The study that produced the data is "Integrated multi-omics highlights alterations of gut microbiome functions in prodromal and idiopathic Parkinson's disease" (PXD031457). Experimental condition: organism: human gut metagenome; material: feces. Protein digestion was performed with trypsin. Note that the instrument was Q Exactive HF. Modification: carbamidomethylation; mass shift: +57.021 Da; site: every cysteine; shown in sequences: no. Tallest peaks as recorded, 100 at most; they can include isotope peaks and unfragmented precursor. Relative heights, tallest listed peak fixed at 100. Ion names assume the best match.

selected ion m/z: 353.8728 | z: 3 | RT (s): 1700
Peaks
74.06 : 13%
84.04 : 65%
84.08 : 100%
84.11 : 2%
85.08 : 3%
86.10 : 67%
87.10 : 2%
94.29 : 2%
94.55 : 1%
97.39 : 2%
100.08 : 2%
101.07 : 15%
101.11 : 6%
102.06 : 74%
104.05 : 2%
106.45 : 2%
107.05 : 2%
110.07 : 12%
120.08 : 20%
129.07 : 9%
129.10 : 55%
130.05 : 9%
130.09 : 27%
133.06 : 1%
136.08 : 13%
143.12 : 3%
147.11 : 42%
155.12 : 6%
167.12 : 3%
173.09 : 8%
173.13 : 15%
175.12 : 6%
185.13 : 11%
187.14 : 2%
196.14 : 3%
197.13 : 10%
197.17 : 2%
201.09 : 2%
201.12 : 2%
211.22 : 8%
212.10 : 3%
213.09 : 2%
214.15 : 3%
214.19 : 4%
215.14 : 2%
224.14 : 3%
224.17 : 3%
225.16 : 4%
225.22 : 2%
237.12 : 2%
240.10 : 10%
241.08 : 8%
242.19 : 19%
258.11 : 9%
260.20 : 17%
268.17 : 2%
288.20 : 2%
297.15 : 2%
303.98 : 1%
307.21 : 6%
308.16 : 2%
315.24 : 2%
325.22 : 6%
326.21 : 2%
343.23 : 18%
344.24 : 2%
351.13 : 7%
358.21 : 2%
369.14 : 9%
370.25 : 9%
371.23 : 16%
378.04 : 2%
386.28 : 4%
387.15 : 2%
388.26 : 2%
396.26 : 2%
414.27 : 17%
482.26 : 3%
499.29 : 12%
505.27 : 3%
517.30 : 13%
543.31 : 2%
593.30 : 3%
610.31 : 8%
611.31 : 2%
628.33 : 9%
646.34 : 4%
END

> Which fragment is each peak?
74.06 -> y(1)++, 84.04 -> imm(E-H2O), 84.08 -> imm(K-NH3), 85.08 -> imm(K-NH3) isotope, 86.10 -> imm(L/I), 87.10 -> imm(L/I) isotope, 101.07 -> imm(Q), 101.11 -> a(1)+, 102.06 -> imm(E), 129.10 -> y(1)-H2O+, 130.09 -> y(1)-NH3+, 147.11 -> y(1)+, 214.19 -> a(2)+, 224.17 -> b(2)-H2O+, 225.16 -> b(2)-NH3+, 242.19 -> b(2)+, 260.20 -> y(2)+, 315.24 -> a(3)+, 325.22 -> b(3)-H2O+, 326.21 -> b(3)-NH3+, 343.23 -> b(3)+, 344.24 -> b(3)+ isotope, 369.14 -> int. EEQ-H2O, 370.25 -> y(3)-H2O+, 371.23 -> y(3)-NH3+, 386.28 -> a(4)+, 387.15 -> int. EEQ, 388.26 -> y(3)+, 396.26 -> b(4)-H2O+, 414.27 -> b(4)+, 499.29 -> y(4)-H2O+, 517.30 -> y(4)+, 543.31 -> b(5)+, 628.33 -> y(5)-H2O+, 646.34 -> y(5)+

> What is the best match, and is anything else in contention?
KLTAEEQIK
Estimated confidence: confident, 99%

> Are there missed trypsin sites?
Missed cleavages: 1; C-terminal to K1.